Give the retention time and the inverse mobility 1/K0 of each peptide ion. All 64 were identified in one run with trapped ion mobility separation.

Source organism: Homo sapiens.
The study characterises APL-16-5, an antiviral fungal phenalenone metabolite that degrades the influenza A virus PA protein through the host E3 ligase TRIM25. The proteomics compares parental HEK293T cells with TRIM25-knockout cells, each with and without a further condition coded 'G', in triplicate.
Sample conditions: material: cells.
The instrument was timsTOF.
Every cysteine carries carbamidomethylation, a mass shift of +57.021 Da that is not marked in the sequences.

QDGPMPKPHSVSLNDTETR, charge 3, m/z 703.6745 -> 1/K0 0.895, RT 20.6 min
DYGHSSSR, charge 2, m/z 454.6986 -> 1/K0 0.802, RT 1.8 min
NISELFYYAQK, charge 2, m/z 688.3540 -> 1/K0 0.982, RT 59.9 min
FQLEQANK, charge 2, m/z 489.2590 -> 1/K0 0.836, RT 18.5 min
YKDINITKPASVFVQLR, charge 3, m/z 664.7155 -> 1/K0 0.899, RT 51.5 min
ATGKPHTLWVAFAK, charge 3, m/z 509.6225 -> 1/K0 0.903, RT 36.4 min
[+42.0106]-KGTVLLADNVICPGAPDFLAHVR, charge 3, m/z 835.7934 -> 1/K0 1.059, RT 73.3 min
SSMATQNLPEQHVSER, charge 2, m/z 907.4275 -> 1/K0 1.098, RT 17.0 min
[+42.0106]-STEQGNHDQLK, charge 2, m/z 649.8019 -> 1/K0 0.967, RT 11.6 min
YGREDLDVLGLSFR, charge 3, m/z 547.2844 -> 1/K0 0.815, RT 64.5 min
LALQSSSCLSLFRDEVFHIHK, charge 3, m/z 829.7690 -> 1/K0 1.041, RT 62.9 min
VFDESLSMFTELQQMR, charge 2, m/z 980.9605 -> 1/K0 1.171, RT 80.7 min
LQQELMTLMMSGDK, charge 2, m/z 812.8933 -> 1/K0 1.065, RT 66.5 min
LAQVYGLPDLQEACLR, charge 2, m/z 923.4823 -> 1/K0 1.134, RT 66.4 min
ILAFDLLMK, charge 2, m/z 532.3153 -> 1/K0 0.879, RT 80.0 min
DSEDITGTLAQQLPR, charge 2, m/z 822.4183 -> 1/K0 1.064, RT 54.1 min
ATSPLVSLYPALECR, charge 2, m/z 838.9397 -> 1/K0 1.094, RT 68.0 min
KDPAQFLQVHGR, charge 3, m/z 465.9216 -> 1/K0 0.785, RT 23.4 min
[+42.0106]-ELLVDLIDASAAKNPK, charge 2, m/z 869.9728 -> 1/K0 1.110, RT 61.3 min
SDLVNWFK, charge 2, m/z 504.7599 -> 1/K0 0.842, RT 59.3 min
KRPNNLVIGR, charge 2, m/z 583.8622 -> 1/K0 0.914, RT 9.3 min
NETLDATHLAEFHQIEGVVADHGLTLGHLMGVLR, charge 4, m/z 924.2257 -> 1/K0 1.046, RT 81.6 min
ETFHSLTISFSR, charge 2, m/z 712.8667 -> 1/K0 0.997, RT 47.4 min
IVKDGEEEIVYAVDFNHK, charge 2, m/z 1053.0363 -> 1/K0 1.244, RT 45.3 min
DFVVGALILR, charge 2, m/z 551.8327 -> 1/K0 0.907, RT 78.5 min
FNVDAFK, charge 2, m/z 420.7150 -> 1/K0 0.777, RT 32.5 min
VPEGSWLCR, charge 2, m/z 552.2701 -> 1/K0 0.872, RT 34.8 min
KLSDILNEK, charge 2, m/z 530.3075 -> 1/K0 0.885, RT 28.6 min
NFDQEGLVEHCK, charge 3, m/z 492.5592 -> 1/K0 0.815, RT 20.8 min
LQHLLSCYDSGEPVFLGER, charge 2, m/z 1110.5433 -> 1/K0 1.231, RT 55.9 min
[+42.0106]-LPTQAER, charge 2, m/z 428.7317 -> 1/K0 0.798, RT 13.0 min
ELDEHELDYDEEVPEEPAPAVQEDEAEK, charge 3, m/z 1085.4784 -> 1/K0 1.053, RT 45.7 min
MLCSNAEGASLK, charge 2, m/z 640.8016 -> 1/K0 0.944, RT 19.8 min
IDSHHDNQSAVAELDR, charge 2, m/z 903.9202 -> 1/K0 1.113, RT 14.4 min
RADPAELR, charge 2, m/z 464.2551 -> 1/K0 0.846, RT 8.0 min
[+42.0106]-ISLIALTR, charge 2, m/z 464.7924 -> 1/K0 0.835, RT 45.4 min
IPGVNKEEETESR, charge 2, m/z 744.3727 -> 1/K0 0.992, RT 10.3 min
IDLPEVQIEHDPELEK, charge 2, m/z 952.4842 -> 1/K0 1.216, RT 52.0 min
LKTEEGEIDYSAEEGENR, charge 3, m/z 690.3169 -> 1/K0 0.917, RT 21.5 min
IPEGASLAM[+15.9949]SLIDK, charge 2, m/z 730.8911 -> 1/K0 1.050, RT 56.3 min
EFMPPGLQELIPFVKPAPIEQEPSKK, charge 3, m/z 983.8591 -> 1/K0 1.042, RT 81.3 min
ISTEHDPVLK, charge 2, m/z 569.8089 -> 1/K0 0.909, RT 13.4 min
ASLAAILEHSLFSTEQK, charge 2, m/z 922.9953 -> 1/K0 1.201, RT 79.2 min
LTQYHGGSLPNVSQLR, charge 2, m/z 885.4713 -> 1/K0 1.136, RT 36.9 min
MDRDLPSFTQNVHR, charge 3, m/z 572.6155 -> 1/K0 0.877, RT 28.0 min
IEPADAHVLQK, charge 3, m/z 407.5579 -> 1/K0 0.765, RT 18.4 min
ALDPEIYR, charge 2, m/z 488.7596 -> 1/K0 0.822, RT 28.2 min
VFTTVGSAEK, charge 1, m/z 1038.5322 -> 1/K0 1.252, RT 17.5 min
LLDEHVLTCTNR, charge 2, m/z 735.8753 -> 1/K0 1.029, RT 29.7 min
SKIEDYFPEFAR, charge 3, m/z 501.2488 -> 1/K0 0.817, RT 55.5 min
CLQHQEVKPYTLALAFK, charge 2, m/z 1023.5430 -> 1/K0 1.335, RT 47.7 min
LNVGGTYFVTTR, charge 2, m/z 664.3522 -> 1/K0 0.977, RT 46.0 min
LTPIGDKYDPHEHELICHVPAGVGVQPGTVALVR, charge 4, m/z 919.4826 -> 1/K0 0.986, RT 52.5 min
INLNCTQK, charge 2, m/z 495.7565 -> 1/K0 0.824, RT 12.3 min
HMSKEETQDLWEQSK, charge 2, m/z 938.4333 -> 1/K0 1.142, RT 18.0 min
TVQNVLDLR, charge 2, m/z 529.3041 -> 1/K0 0.894, RT 41.5 min
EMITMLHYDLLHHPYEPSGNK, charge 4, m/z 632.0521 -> 1/K0 0.907, RT 52.5 min
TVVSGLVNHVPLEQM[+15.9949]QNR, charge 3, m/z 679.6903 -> 1/K0 0.900, RT 43.1 min
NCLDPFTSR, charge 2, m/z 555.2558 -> 1/K0 0.888, RT 37.4 min
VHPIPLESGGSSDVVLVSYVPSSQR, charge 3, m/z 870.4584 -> 1/K0 0.997, RT 58.8 min
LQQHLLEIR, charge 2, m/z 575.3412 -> 1/K0 0.945, RT 30.6 min
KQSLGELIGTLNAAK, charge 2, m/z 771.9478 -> 1/K0 1.046, RT 50.8 min
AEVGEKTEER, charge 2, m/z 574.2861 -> 1/K0 0.910, RT 6.6 min
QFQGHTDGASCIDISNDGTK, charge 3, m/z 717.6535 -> 1/K0 0.890, RT 22.7 min